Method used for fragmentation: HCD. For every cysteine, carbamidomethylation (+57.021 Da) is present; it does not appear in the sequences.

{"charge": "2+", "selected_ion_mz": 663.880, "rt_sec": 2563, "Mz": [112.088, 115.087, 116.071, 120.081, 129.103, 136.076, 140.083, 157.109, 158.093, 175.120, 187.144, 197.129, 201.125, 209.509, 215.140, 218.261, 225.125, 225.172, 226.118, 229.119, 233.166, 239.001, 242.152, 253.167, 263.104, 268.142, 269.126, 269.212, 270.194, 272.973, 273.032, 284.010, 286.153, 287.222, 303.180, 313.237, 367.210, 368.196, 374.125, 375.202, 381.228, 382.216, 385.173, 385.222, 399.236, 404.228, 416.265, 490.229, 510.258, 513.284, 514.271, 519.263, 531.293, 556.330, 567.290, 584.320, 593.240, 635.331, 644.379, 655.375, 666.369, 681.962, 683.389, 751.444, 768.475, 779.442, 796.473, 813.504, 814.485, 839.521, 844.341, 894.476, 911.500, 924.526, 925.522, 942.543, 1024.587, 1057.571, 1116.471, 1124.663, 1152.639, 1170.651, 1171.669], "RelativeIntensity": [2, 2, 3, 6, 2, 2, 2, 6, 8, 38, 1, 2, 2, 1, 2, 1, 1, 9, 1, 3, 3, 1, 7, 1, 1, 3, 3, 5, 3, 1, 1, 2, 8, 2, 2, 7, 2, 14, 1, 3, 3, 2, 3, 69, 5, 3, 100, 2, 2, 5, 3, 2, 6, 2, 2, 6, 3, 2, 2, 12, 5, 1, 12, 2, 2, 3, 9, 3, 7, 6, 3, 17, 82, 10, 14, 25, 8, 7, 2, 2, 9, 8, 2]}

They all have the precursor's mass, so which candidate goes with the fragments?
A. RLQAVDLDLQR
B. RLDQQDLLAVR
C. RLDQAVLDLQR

The answer is C. Ion matches (b and y): 13 for A, 9 for B and 18 for C.

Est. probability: 0.99
Annotated peaks:
| m/z | ion |
|---|---|
| 175.12 | y1 |
| 303.18 | y2 |
| 416.27 | y3 |
| 531.29 | y4 |
| 644.38 | y5 |
| 814.49 | y7 |
| 942.54 | y8 |
| 1057.57 | y9 |
| 1170.65 | y10 |
| 270.19 | b2 |
| 385.22 | b3 |
| 513.28 | b4 |
| 584.32 | b5 |
| 683.39 | b6 |
| 796.47 | b7 |
| 911.50 | b8 |
| 1024.59 | b9 |
| 1152.64 | b10 |
| 157.11 | y1-H2O |
| 158.09 | y1-NH3 |
| 286.15 | y2-NH3 |
| 399.24 | y3-NH3 |
| 514.27 | y4-NH3 |
| 924.53 | y8-H2O |
| 925.52 | y8-NH3 |
| 253.17 | b2-NH3 |
| 367.21 | b3-H2O |
| 368.20 | b3-NH3 |
| 567.29 | b5-NH3 |
| 666.37 | b6-NH3 |
| 779.44 | b7-NH3 |
| 894.48 | b8-NH3 |
| 768.48 | a7 |
| 655.38 | prec-NH3(2+) |
| 201.13 | int(LD-CO) |
| 229.12 | int(LD) |
| 242.15 | int(LQ) |
| 112.09 | immonium R-NH3 |